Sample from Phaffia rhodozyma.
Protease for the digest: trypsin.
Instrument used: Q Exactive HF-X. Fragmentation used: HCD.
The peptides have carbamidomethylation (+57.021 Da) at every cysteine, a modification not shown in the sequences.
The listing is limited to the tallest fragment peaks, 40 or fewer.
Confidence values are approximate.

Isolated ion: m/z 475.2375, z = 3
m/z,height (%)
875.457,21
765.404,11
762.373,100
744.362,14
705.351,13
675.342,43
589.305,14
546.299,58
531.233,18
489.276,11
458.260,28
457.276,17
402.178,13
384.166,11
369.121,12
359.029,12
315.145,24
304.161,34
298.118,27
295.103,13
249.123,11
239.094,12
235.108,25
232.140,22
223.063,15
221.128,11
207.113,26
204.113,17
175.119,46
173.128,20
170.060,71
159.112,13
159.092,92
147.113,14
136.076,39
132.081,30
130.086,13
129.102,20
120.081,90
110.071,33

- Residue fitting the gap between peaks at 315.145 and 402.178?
  The residue mass of serine (S) is 87.032, which matches the gap of 87.033.

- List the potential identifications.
  WQSFLSEK(+114.04)ER (confidence 99%)

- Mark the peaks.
  762.373 → y5
159.092 → imm(W)
120.081 → imm(F)
546.299 → y3
175.119 → y1
675.342 → y4
304.161 → y2
298.118 → b2-NH3
207.113 → int. SF-CO
235.108 → int. SF
315.145 → b2
875.457 → y6
531.233 → b4-H2O
744.362 → y5-H2O
402.178 → b3
384.166 → b3-H2O

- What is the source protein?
  HAT (Half-A-TPR) repeat-containing protein (A0A0F7SX66), residues 638 to 647.

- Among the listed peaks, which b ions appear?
  b2 and b3.

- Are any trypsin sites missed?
  No missed sites.

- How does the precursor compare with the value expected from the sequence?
  The deviation from the calculated m/z of 475.2370 is +1.0 ppm.